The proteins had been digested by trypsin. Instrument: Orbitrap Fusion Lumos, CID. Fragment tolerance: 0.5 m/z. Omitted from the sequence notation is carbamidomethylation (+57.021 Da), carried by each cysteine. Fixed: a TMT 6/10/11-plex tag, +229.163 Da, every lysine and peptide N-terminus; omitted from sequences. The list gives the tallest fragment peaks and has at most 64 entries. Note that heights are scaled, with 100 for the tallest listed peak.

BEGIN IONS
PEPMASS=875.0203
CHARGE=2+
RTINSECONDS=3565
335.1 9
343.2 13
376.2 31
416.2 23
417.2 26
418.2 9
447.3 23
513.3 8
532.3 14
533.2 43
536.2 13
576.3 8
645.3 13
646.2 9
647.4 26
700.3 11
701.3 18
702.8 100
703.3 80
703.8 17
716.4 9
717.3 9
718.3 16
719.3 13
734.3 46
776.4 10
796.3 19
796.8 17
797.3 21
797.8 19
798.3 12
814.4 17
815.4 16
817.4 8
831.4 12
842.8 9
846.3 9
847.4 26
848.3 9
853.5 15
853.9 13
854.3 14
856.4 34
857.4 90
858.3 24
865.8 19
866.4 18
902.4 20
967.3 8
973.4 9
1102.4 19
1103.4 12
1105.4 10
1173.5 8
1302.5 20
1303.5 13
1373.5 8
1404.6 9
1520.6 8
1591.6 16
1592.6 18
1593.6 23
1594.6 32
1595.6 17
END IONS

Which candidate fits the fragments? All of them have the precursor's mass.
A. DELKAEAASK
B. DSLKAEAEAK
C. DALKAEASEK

Best fit: B
The counts of b and y ions that match are 5 for A, 14 for B and 5 for C.

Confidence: 99%
Marked peaks: 376.2 y1, 447.3 y2, 576.3 y3, 647.4 y4, 702.8 y9^2, 776.4 y5, 847.4 y6, 848.3 y6 isotope, 865.8 precursor-H2O^2, 902.4 b4, 973.4 b5, 1102.4 b6, 1103.4 b6 isotope, 1173.5 b7, 1302.5 b8, 1303.5 b8 isotope